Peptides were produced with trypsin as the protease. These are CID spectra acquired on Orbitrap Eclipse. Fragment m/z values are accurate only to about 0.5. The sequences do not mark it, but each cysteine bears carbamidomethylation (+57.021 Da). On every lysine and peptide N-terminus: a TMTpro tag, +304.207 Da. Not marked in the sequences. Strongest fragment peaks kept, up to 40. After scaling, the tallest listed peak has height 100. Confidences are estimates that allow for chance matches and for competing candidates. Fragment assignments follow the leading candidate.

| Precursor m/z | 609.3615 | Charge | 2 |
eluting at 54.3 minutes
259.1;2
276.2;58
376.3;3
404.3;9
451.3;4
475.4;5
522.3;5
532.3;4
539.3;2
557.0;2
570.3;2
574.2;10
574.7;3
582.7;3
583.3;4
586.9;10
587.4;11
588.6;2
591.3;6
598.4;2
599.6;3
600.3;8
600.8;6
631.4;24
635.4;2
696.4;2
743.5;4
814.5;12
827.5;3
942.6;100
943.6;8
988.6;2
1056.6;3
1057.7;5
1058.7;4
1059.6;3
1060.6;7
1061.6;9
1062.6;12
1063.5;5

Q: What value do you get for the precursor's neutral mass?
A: (m/z − 1.00728) × 2 = 1216.708 Da.

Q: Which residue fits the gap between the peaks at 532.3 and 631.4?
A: The peaks are 99.1 apart, matching valine (V) with residue mass 99.1.

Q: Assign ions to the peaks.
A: {"y2-NH3": 259.1, "y2": 276.2, "a1": 376.3, "b1": 404.3, "b2": 475.4, "b3": 532.3, "y5-NH3": 570.3, "y5": 587.4, "prec-H2O++": 600.3, "b4": 631.4, "y7": 743.5, "y8": 814.5, "b6": 827.5, "b7": 942.6, "b7 13C": 943.6}

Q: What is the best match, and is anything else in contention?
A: {"VAGVPVDTR": "confident"}

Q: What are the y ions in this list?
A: y2, y5, y7 and y8.

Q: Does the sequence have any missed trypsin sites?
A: No.